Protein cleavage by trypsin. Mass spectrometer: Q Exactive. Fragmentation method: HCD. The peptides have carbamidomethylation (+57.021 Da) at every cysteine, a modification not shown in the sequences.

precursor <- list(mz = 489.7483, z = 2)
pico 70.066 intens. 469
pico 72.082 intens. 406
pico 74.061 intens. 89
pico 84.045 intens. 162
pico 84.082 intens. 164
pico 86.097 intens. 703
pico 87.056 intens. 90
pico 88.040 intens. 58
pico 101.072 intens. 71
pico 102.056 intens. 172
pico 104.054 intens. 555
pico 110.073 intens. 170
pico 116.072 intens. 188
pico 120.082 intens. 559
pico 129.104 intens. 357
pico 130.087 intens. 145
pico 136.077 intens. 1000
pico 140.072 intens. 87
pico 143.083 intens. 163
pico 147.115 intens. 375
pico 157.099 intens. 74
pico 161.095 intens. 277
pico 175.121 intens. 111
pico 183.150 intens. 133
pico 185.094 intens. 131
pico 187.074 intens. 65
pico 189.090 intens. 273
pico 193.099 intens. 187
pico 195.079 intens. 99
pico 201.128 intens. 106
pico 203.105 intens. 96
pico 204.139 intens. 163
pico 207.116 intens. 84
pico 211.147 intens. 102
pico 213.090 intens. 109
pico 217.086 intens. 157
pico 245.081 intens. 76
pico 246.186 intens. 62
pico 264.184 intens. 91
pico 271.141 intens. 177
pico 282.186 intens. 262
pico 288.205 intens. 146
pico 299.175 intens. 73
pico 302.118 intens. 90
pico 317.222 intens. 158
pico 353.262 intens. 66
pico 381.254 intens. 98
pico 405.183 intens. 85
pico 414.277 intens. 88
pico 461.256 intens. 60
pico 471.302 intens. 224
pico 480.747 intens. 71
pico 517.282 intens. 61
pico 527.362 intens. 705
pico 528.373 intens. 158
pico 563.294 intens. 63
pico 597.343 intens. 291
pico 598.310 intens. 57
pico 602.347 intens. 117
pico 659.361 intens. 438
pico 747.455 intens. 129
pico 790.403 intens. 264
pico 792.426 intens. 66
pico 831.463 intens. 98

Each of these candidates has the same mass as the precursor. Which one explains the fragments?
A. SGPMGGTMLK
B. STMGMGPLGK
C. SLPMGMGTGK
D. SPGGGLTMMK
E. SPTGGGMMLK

Answer B: STMGMGPLGK. Matching the b and y ions to the spectrum gives 1 for A, 7 for B, 1 for C, 2 for D and 2 for E.

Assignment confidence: 99%
Identified fragments: 147.115 is y1, 204.139 is y2, 317.222 is y3, 414.277 is y4, 471.302 is y5, 602.347 is y6, 659.361 is y7, 790.403 is y8, 189.090 is b2, 129.104 is y1-H2O, 130.087 is y1-NH3, 302.118 is b3-H2O, 161.095 is a2, 480.747 is precursor-H2O++, 70.066 is imm P, 74.061 is imm T, 84.082 is imm K-NH3, 86.097 is imm L/I, 104.054 is imm M